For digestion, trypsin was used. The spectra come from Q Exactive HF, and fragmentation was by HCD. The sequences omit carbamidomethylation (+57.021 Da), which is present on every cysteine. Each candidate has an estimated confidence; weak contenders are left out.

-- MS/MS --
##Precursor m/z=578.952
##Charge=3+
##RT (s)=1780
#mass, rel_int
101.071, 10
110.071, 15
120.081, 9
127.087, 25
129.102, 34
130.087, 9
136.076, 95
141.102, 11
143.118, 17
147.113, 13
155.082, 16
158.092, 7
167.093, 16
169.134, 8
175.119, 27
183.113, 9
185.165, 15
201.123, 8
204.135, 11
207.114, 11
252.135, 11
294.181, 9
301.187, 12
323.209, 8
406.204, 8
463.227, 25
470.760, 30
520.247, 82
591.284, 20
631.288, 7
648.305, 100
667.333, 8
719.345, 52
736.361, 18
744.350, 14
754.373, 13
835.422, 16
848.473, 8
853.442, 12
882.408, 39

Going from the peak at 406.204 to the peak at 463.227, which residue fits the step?
Observed 57.023, residue mass 57.021, matched to glycine (G).

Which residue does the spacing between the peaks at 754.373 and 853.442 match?
The residue matching the gap of 99.069 is valine (V), residue mass 99.068.

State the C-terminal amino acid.
Arginine, R.

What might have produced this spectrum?
1) GPPVSSAASVYAGAGGSGSR	99%

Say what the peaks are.
648.305 is y8, 136.076 is immonium Y, 520.247 is y6, 719.345 is y9, 882.408 is y10, 175.119 is y1, 127.087 is a2, 463.227 is y5, 591.284 is y7, 736.361 is b9-H2O, 155.082 is b2, 835.422 is b10-H2O, 754.373 is b9, 853.442 is b10, 252.135 is b3, 294.181 is internal PPV, 406.204 is y4, 158.092 is y1-NH3

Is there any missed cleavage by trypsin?
No, none.

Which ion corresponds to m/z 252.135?
At m/z 252.135: b3, corresponding to the first 3 residues (GPP), charge 1+.